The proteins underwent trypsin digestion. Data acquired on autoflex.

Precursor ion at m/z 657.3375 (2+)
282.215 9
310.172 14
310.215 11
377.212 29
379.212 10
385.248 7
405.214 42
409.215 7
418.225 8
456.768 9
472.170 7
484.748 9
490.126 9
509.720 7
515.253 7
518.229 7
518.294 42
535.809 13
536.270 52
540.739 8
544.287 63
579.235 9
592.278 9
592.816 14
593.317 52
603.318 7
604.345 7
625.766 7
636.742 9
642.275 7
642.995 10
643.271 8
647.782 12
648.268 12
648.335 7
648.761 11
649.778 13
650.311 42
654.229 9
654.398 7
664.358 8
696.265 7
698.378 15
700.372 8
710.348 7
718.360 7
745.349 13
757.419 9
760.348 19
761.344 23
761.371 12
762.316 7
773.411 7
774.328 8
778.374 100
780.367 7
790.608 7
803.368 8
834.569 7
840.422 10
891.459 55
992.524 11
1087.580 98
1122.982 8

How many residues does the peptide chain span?
Peptide length = 11 residues.

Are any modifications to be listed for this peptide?
No, none to report.

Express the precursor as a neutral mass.
Neutral mass: 1312.660 Da; formula: (m/z − 1.00728) × 2.

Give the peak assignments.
{"310.17": "y2+ +YK", "536.27": "y4+ +PE", "650.31": "y5+ +N", "778.37": "y6+ +Q", "891.46": "y7+ +I", "1087.58": "y9+ +PV", "544.29": "y9++", "592.82": "y10++ +P", "664.36": "b6+", "760.35": "y6-H2O+", "761.34": "y6-NH3+", "405.21": "b4-H2O+", "518.29": "b5-H2O+", "761.37": "b7-NH3+", "648.34": "precursor-H2O++"}

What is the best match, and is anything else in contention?
EPPVIQNPEYK
Posterior probability: 99%
Close rivals: none found

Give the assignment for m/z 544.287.
The peak at m/z 544.287 is y9++: the last 9 residues (PVIQNPEYK), charge 2+.

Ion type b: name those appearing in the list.
b6.

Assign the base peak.
The signal at m/z 778.374 corresponds to y6+, namely the last 6 residues (QNPEYK), charge 1+.

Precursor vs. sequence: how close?
The deviation from the calculated m/z of 657.3404 is -4.5 ppm.